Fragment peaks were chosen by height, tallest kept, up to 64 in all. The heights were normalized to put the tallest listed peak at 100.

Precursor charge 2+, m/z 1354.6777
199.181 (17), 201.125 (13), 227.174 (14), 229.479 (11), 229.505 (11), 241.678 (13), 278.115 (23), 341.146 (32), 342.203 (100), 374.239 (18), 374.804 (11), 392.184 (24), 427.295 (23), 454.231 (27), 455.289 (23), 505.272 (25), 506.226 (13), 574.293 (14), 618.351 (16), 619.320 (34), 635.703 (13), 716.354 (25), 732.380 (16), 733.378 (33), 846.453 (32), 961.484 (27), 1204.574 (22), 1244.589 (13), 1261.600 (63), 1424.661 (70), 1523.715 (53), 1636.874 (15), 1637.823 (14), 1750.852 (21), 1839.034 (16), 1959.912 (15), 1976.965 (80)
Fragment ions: a2 = 199.181, b2 = 227.174, YN internal = 278.115, NPE internal = 341.146, b3 = 342.203, y3 = 374.239, DIY internal = 392.184, PENI internal = 454.231, b4 = 455.289, y4 = 505.272, DIYN internal = 506.226, b5 = 618.351, y5 = 619.320, y6-NH3 = 716.354, b6 = 732.380, y6 = 733.378, y7 = 846.453, y8 = 961.484, y10 = 1204.574, y11-NH3 = 1244.589, y11 = 1261.600, y12 = 1424.661, y13 = 1523.715, y15 = 1750.852, y17-NH3 = 1959.912, y17 = 1976.965
Sequence: LIDIYNPENIVYGGWDINNMNLK
Chance of being right: 99%
Modifications: none
Bond coverage: 16 of 22
Residues the ladder does not order: P7-E8, N9-I10, G14-W15, N21-K23

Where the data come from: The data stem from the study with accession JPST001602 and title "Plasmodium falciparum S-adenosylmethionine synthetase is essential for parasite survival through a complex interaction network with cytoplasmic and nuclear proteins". Sample details: organism: Plasmodium falciparum; strain: NF54; extract: streptavidin pull-down of biotinylated proteins; method: nanoLC-MS/MS Orbitrap Exploris 480 DDA positive mode. Digested with trypsin. Fragmentation technique: HCD.